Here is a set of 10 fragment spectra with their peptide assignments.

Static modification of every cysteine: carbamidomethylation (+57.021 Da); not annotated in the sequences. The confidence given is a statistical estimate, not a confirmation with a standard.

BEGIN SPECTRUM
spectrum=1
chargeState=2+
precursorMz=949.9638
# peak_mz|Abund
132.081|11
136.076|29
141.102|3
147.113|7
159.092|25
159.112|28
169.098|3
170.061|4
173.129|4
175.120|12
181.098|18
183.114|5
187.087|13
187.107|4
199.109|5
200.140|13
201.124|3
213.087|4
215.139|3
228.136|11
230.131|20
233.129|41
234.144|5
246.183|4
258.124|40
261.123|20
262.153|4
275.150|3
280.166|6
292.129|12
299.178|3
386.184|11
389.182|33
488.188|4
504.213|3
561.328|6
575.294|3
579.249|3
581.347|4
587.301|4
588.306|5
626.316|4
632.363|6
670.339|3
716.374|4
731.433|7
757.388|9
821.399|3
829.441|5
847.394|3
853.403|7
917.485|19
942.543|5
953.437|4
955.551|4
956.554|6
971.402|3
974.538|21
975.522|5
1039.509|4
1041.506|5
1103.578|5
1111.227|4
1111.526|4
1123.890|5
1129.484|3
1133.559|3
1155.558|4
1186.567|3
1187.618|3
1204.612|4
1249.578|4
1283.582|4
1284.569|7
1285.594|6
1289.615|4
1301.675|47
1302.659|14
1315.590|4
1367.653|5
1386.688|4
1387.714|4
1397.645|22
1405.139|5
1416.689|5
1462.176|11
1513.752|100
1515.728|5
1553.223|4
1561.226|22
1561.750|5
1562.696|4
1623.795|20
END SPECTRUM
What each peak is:
147.11 y1
246.18 y2
561.33 y5
632.36 y6
731.43 y7
974.54 y9
1103.58 y10
1204.61 y11
1301.68 y12
1416.69 y13
1513.75 y14
757.39 y14++
821.40 y15++
258.12 b2
386.18 b3
1623.80 y15-H2O
1249.58 b11-H2O
230.13 a2
159.09 immonium W
Best hit: AWQPDPTEGWVASEVVK (confidence 98%)
Precursor mass error: -4.2 ppm | Intensity explained: 37%

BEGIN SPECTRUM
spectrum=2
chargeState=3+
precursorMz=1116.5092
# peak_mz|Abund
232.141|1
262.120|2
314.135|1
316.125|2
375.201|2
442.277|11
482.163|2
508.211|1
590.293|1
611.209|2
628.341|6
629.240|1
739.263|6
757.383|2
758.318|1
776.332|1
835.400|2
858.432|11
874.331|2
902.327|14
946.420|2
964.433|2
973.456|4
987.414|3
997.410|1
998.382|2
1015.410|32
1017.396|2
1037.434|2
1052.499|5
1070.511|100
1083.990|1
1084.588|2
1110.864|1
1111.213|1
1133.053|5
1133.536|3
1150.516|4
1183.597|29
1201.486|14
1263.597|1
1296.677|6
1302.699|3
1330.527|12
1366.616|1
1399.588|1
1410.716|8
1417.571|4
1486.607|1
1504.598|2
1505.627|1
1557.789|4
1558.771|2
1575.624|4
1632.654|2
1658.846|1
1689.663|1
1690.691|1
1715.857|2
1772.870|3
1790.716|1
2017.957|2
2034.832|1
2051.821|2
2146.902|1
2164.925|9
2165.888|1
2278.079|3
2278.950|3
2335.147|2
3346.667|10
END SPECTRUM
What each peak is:
232.14 y2
442.28 y4
628.34 y6
757.38 y7
858.43 y8
973.46 y9
1070.51 y10
1183.60 y11
1296.68 y12
1410.72 y13
1557.79 y14
1658.85 y15
1715.86 y16
1772.87 y17
2017.96 y20
482.16 b4
611.21 b5
739.26 b6
902.33 b7
1015.41 b8
508.21 b8++
1201.49 b9
1330.53 b10
1417.57 b11
1504.60 b12
1575.62 b13
1632.65 b14
1689.66 b15
1790.72 b16
2051.82 b18
2164.93 b19
1052.50 y10-H2O
997.41 b8-H2O
998.38 b8-NH3
2034.83 b18-NH3
2146.90 b19-H2O
874.33 a7
987.41 a8
262.12 int FN
314.14 int PDT
375.20 int FNI
629.24 int PDTEGE
Best hit: HNDDEQYIWESSAGGTFNIIPDTEGEPLGR (confidence 99%)
Precursor mass error: +1.3 ppm | Intensity explained: 83%

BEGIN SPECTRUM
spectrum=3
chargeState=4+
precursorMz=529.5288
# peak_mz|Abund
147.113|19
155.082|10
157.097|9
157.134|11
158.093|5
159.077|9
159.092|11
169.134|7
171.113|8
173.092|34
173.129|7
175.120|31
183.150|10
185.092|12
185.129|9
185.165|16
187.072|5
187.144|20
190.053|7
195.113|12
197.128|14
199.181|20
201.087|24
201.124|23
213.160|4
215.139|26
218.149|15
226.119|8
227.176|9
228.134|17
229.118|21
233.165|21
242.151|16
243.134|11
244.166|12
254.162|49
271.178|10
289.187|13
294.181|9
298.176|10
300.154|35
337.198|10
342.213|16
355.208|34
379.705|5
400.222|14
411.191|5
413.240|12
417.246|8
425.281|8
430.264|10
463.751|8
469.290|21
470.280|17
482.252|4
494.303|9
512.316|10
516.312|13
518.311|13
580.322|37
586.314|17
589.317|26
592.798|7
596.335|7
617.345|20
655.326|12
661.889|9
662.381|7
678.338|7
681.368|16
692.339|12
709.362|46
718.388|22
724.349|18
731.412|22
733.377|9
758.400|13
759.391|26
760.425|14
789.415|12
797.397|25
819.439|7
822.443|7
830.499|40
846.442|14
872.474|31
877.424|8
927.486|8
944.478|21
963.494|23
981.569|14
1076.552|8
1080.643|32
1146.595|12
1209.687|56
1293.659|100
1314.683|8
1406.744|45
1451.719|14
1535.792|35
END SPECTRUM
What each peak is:
147.11 y1
218.15 y2
289.19 y3
417.25 y4
516.31 y5
760.43 y7
1146.60 y10
1293.66 y11
1406.74 y12
1535.79 y13
254.16 b2
355.21 b3
580.32 b5
709.36 b6
822.44 b7
678.34 b11++
201.12 y2-NH3
271.18 y3-H2O
400.22 y4-NH3
759.39 y13-H2O++
337.20 b3-H2O
692.34 b6-NH3
681.37 a6
Best hit: RPTPQELFDRDPFVQAAK (confidence 99%)
Precursor mass error: -2.3 ppm | Intensity explained: 33%

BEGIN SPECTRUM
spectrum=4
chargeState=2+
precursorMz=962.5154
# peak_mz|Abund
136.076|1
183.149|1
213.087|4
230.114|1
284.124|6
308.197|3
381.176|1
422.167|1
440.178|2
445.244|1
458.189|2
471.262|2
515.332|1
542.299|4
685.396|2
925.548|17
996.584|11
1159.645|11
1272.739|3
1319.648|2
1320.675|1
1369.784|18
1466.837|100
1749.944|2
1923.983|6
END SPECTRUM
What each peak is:
515.33 y4
925.55 y8
996.58 y9
1159.65 y10
1272.74 y11
1369.78 y12
685.40 y12++
1466.84 y13
1749.94 y16
458.19 b5
440.18 b5-H2O
213.09 int PD
284.12 int PDA
308.20 int PPI
381.18 int PDAP
445.24 int PIYA
471.26 int PPIY
542.30 int PPIYA
136.08 immonium Y
Best hit: SSPDAPPIYAPAIEILNR (confidence 90%)
Precursor mass error: +3.2 ppm | Intensity explained: 94%

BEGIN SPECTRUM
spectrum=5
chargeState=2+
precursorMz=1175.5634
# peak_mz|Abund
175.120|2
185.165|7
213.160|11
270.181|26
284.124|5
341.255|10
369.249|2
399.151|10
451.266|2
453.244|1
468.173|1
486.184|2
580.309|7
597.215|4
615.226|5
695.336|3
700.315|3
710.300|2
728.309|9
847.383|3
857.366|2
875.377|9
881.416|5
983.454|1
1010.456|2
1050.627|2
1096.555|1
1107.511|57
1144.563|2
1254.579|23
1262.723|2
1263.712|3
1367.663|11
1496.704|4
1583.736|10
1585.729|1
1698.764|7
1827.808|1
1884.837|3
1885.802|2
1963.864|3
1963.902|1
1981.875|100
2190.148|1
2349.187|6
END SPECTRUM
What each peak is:
175.12 y1
451.27 y3
580.31 y4
695.34 y5
881.42 y6
1010.46 y7
1107.51 y8
1254.58 y9
1367.66 y10
1496.70 y11
1583.74 y12
1698.76 y13
1827.81 y14
1884.84 y15
1981.88 y16
213.16 b2
270.18 b3
369.25 b4
1096.56 b11
1963.86 y16-H2O
185.17 a2
341.26 a4
284.12 int PGE
399.15 int PGED
486.18 int PGEDS
615.23 int PGEDSE
Best hit: VLGVPGEDSELFPEWDEYLR (confidence 99%)
Precursor mass error: -1.8 ppm | Intensity explained: 86%

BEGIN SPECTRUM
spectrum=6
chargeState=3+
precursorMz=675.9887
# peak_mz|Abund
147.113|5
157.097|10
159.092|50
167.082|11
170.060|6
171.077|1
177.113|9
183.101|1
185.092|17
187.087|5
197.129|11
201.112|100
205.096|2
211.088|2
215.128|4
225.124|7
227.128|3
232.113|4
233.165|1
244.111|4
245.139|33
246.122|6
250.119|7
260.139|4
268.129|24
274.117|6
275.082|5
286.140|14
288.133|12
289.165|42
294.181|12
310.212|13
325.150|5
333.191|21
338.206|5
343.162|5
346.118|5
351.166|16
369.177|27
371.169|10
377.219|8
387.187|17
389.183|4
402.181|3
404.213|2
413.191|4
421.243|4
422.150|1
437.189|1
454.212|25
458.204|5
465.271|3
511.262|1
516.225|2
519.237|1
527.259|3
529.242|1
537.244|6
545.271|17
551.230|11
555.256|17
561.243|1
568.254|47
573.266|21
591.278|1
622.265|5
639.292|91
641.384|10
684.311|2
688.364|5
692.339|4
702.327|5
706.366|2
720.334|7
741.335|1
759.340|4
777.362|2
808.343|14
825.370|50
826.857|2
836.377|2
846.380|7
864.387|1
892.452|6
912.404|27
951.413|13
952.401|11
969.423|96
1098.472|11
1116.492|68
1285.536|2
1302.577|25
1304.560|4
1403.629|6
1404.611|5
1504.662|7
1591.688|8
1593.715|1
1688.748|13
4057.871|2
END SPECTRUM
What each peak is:
147.11 y1
294.18 y2
454.21 y3
568.25 y4
639.29 y5
825.37 y6
413.19 y6++
912.40 y7
969.42 y8
1116.49 y9
1302.58 y10
1403.63 y11
1504.66 y12
1591.69 y13
1688.75 y14
225.12 b2
338.21 b3
437.19 y3-NH3
551.23 y4-NH3
622.27 y5-NH3
808.34 y6-NH3
951.41 y8-H2O
952.40 y8-NH3
1098.47 y9-H2O
1285.54 y10-NH3
836.38 y14-NH3++
892.45 b8-H2O
197.13 a2
310.21 a3
157.10 int PS-CO
167.08 int PS-H2O
185.09 int PS
205.10 int FG
246.12 int SW-CO
260.14 int TW-CO
268.13 int PST-H2O
274.12 int SW
275.08 int NC
286.14 int PST
288.13 int TW
346.12 int ANC
371.17 int TTW-H2O
387.19 int PSTT
389.18 int TTW
422.15 int NCF
573.27 int PSTTW
720.33 int PSTTWF
159.09 immonium W
Best hit: (pyro)-QLIPSTTWFGSWANCFK (confidence 99%)
Precursor mass error: -0.6 ppm | Intensity explained: 65%

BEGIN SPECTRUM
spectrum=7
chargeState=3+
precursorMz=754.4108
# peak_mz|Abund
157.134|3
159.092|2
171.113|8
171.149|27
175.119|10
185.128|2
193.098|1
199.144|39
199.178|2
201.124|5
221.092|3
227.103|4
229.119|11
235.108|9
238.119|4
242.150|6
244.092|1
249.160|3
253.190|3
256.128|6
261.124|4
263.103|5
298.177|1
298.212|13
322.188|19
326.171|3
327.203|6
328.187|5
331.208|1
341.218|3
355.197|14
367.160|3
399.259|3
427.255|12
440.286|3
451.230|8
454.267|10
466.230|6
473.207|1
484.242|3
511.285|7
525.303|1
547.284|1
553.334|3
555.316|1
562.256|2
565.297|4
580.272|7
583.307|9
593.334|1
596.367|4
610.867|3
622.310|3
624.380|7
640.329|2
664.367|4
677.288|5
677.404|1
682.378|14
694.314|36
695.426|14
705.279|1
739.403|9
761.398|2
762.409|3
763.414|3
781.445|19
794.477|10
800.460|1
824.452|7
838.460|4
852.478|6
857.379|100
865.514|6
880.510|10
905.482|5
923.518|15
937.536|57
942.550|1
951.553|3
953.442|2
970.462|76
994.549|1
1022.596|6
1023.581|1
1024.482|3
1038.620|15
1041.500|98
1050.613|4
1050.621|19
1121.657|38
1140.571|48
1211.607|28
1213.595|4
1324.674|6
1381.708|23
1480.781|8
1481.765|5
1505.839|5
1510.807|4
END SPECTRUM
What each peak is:
175.12 y1
322.19 y2
451.23 y3
580.27 y4
694.31 y5
857.38 y6
970.46 y7
1041.50 y8
1140.57 y9
1211.61 y10
1381.71 y12
1480.78 y13
199.14 b2
298.21 b3
427.26 b4
682.38 b7
781.45 b8
880.51 b9
937.54 b10
1050.62 b11
1121.66 b12
677.29 y5-NH3
953.44 y7-NH3
1024.48 y8-NH3
593.33 b6-H2O
664.37 b7-H2O
171.15 a2
399.26 a4
157.13 int LA-CO
171.11 int AV
185.13 int LA
201.12 int VE-CO
227.10 int EP
229.12 int VE
238.12 int PSA-H2O
242.15 int GLA
244.09 int NE
256.13 int PSA
326.17 int VEP
327.20 int AVVG
328.19 int VVE
341.22 int VGLA
355.20 int PSAV
454.27 int PSAVV
511.29 int PSAVVG
Best hit: VVVEPSAVVGLAVALYNEEFR (confidence 99%)
Precursor mass error: +0.1 ppm | Intensity explained: 78%

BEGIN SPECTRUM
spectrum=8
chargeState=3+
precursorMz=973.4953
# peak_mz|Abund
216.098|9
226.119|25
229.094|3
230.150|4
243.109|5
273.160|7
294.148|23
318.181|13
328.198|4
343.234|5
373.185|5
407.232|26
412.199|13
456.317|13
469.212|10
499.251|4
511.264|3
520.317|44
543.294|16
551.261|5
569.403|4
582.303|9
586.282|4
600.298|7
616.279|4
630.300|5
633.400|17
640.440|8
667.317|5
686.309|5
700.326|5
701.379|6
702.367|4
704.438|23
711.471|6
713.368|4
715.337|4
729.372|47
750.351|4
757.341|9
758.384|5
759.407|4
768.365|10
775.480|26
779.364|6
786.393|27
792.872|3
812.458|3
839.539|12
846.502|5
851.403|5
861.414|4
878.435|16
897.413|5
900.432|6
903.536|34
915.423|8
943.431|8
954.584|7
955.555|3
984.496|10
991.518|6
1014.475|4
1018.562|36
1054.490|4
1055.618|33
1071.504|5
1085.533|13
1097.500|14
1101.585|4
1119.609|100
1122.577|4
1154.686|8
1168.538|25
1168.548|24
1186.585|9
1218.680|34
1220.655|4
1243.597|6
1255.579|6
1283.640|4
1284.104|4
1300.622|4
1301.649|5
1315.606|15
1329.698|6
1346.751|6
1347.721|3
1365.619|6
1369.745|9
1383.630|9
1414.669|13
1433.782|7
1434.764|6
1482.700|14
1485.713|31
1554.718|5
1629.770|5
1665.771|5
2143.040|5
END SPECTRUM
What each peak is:
294.15 y2
407.23 y3
520.32 y4
633.40 y5
704.44 y6
775.48 y7
846.50 y8
903.54 y9
1018.56 y10
1119.61 y11
1218.68 y12
1346.75 y13
1433.78 y14
318.18 b3
543.29 b5
729.37 b6
786.39 b7
984.50 b9
1085.53 b10
1186.59 b11
1243.60 b12
1300.62 b13
1414.67 b14
1485.71 b15
230.15 y2-CH4SO
343.23 y3-CH4SO
456.32 y4-CH4SO
569.40 y5-CH4SO
640.44 y6-CH4SO
839.54 y9-CH4SO
1101.59 y11-H2O
1154.69 y12-CH4SO
1329.70 y13-NH3
1554.72 b16-H2O
701.38 a6
216.10 int SQ
226.12 int PQ
229.09 int GGN
243.11 int GNA
373.19 int FPQ
412.20 int PQW
667.32 int PQWGPT
Best hit: VAFPQWGPTTTGGNASQVTDGAAAILLM(ox)K (confidence 99%)
Precursor mass error: -0.1 ppm | Intensity explained: 63%

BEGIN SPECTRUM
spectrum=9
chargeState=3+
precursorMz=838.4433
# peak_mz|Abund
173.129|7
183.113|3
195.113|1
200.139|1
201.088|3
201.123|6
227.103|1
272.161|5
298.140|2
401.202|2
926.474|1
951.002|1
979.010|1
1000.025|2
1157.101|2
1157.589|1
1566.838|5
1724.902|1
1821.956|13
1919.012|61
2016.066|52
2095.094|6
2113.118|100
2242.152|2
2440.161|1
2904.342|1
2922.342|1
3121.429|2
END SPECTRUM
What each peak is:
926.47 y8
1566.84 y14
1724.90 y16
1821.96 y17
1919.01 y18
2016.07 y19
2113.12 y20
2242.15 y21
1157.10 y22++
201.12 b2
272.16 b3
401.20 b4
951.00 y18-H2O++
1000.03 y19-NH3++
2095.09 y20-H2O
183.11 b2-H2O
173.13 a2
195.11 int PP
201.09 int AE
227.10 int EP
298.14 int AEP
Best hit: SIAEPPPPGTPYALPVPGTERPNR (confidence 90%)
Precursor mass error: +0.3 ppm | Intensity explained: 97%

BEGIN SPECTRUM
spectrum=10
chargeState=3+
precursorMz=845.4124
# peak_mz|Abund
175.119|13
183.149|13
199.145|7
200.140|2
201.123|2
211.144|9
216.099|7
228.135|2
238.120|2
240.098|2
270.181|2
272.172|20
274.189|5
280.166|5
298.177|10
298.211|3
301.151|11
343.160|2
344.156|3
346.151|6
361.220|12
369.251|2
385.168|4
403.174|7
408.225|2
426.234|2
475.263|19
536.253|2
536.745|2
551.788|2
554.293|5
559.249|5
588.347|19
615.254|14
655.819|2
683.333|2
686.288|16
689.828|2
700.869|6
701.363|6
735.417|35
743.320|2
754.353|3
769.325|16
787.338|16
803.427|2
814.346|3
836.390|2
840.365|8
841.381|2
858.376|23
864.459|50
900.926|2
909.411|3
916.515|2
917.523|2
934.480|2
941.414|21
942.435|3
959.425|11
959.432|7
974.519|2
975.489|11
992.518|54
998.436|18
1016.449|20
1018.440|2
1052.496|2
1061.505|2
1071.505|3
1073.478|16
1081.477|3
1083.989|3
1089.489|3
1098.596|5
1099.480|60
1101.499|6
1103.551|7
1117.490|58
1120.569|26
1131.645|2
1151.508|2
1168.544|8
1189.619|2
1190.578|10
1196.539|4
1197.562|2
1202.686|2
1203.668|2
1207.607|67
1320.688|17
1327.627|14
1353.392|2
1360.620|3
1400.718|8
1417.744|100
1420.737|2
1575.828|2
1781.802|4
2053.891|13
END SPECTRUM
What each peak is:
175.12 y1
274.19 y2
361.22 y3
475.26 y4
588.35 y5
735.42 y6
864.46 y7
992.52 y8
1120.57 y9
1207.61 y10
1320.69 y11
1417.74 y12
1575.83 y14
346.15 b3
403.17 b4
615.25 b6
686.29 b7
787.34 b8
858.38 b9
959.43 b10
1016.45 b11
1117.49 b12
559.25 b12++
1327.63 b14
975.49 y8-NH3
1103.55 y9-NH3
551.79 y9-H2O++
1190.58 y10-NH3
1400.72 y12-NH3
700.87 y12-NH3++
769.33 b8-H2O
840.37 b9-H2O
941.41 b10-H2O
998.44 b11-H2O
1099.48 b12-H2O
1196.54 b13-H2O
1781.80 b18-H2O
183.15 int PL-CO
200.14 int LN-CO
201.12 int LS
211.14 int PL
216.10 int SQ
228.14 int LN
280.17 int PLS-H2O
298.18 int PLS
301.15 int NSV
344.16 int SQQ
426.23 int PLSQ
554.29 int PLSQQ
683.33 int PLSQQE
Best hit: (pyro)-QPHGPDATATGTPLSQQEFLNSVR (confidence 99%)
Precursor mass error: -1.7 ppm | Intensity explained: 83%

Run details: The sample under study is from Sordaria macrospora. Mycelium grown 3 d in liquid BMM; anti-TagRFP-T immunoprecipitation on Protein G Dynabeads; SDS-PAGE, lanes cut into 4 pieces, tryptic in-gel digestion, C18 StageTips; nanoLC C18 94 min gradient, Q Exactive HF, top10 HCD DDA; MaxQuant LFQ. Digestion: trypsin. Measurements were performed with Q Exactive HF as the instrument. The peak lists were processed by MaxQuant, which moves fragments of known charge to their 1+ m/z.